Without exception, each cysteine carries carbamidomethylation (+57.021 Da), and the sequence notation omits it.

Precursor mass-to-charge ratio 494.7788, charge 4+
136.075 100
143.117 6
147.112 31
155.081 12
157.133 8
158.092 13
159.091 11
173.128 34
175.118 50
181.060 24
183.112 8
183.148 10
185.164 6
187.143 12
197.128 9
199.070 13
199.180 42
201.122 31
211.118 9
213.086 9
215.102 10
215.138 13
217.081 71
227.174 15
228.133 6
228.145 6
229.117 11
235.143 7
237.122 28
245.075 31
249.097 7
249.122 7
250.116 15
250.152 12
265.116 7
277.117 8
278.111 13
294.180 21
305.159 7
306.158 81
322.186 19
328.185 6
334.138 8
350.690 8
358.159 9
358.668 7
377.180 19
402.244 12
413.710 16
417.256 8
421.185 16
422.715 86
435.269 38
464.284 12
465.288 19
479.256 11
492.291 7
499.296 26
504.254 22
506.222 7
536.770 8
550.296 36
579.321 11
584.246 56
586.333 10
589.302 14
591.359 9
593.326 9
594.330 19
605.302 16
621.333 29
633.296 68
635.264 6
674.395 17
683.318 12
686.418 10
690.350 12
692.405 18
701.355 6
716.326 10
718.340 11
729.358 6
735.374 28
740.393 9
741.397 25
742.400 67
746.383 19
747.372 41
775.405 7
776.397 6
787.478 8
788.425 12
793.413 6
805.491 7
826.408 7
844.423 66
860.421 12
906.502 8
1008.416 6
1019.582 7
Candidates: {"LLQHVTIVDLPGTGDRNK": "moderate", "LLQHVTLVDLPGTGDRNK": "very weak"}
Observed mass: 1975.086 Da
Ions assigned (first sequence): y8++ = 422.715, y8 = 844.423, a2 = 199.180, y7 = 747.372, y1 = 147.112, b6 = 692.405, b6-H2O = 674.395, y8-H2O++ = 413.710, b2 = 227.174, y5 = 589.302, y6 = 690.350, y9++ = 479.256, b5 = 591.359, b7-H2O = 787.478, y10++ = 536.770, y3 = 417.256, y8-H2O = 826.408, b4 = 492.291, b9 = 1019.582, b7 = 805.491, y7-H2O = 729.358, internal-IVD = 328.185

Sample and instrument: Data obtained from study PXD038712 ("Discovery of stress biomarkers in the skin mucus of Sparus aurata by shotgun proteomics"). The sample was sourced from Sparus aurata. Sample details: material: skin mucus; treatment: hypoxia. Proteolysis: trypsin. Run on Q Exactive.